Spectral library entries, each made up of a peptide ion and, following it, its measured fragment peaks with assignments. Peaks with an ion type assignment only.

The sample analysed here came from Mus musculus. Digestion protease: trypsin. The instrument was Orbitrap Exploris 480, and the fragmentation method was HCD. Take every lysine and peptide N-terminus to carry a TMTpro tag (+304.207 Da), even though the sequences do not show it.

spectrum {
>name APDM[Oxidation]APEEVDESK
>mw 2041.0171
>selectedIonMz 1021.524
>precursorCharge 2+
305.216	20 "intact tag"
348.260	27 "a1"
360.125	8 "internal PDM[Oxidation]"
376.254	100 "b1"
431.163	10 "internal PDM[Oxidation]A"
451.325	36 "y1"
538.358	20 "y2"
588.338	34 "b3"
667.401	23 "y3"
671.373	13 "b4-CH4SO"
735.374	14 "b4"
742.413	23 "b5-CH4SO"
782.430	23 "y4"
881.497	10 "y5"
1010.548	9 "y6"
1236.639	40 "y8"
1237.636	40 "y8 isotope"
}
Est. probability: 99%

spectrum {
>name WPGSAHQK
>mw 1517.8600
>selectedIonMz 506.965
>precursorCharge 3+
159.093	14 "imm W"
224.105	8 "internal PGS-H2O"
242.116	6 "internal PGS"
266.127	8 "internal HQ"
305.216	30 "intact tag"
358.725	26 "y3++"
450.213	12 "internal PGSAH"
451.324	68 "y1"
463.303	31 "a1"
470.757	6 "b6++"
491.298	100 "b1"
514.799	35 "y7++"
561.372	8 "y2-H2O"
562.356	27 "y2-NH3"
578.273	11 "internal PGSAHQ"
579.383	61 "y2"
645.373	15 "b3"
704.411	7 "a4"
714.396	14 "b4-H2O"
716.443	11 "y3"
732.407	37 "b4"
775.448	14 "a5"
785.435	10 "b5-H2O"
803.444	41 "b5"
931.536	5 "y6"
1028.592	14 "y7"
}
Est. probability: 99%

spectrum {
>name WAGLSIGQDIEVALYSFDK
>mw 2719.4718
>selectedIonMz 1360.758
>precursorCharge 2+
120.082	21 "imm F"
136.077	15 "imm Y"
305.216	42 "intact tag"
451.324	100 "y1"
463.303	8 "a1"
491.298	13 "b1"
562.335	9 "b2"
566.353	7 "y2"
619.358	10 "b3"
732.440	11 "b4"
800.454	11 "y4"
819.473	10 "b5"
1147.650	17 "y7"
}
Est. probability: 98%